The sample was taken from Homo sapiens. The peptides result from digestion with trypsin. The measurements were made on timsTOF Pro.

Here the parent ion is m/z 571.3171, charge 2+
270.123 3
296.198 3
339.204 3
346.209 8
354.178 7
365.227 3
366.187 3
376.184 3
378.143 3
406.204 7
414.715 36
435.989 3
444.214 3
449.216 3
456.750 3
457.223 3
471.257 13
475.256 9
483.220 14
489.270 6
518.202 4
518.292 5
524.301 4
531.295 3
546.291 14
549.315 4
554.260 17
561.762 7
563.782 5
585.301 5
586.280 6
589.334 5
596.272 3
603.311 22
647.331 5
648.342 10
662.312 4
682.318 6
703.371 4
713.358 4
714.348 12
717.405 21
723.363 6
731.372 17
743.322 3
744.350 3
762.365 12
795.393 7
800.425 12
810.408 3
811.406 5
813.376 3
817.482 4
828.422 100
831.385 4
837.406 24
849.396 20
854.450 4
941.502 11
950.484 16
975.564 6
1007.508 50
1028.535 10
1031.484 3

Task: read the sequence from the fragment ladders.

Charge 2+ and m/z 571.3171 put the neutral mass of the precursor at 1140.620 Da.

Beginning at water plus a proton (19.018), read the y ions from the C-terminus:
y 346.209: +327.191 = a gap (residues unknown)
y 475.256: +129.047 = E
y 603.311: +128.055 = Q
y 731.372: +128.061 = Q
y 828.422: +97.050 = P
y 941.502: +113.080 = L/I
y 1028.535: +87.033 = S
Delta (MH+ - last y): 113.09 = L/I

What the steps support is LSLPQQE<gap 327.191>; they leave the rest open. L stands for leucine or isoleucine, which have the same mass.

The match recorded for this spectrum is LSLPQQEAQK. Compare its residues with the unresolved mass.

- AQK: calculated 327.191, observed 327.191
Peptide mass: 1140.614 Da (calculated).

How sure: 99%
Peaks accounted for: y7 = 828.422 | y7(2+) = 414.715 | y5 = 603.311 | internal PQQEA = 554.260 | y6 = 731.372 | internal PQQE = 483.220 | y8(2+) = 471.257 | y6-NH3 = 714.348 | y8 = 941.502 | y9 = 1028.535 | y4 = 475.256 | y3 = 346.209 | y7-NH3(2+) = 406.204 | internal PQQ = 354.178 | y5-NH3 = 586.280 | internal PQQEAQ = 682.318 | y5-H2O = 585.301 | y7-NH3 = 811.406 | y6-H2O = 713.358 | b3-H2O = 296.198 | internal LPQ = 339.204 | y6(2+) = 366.187 | y7-H2O = 810.408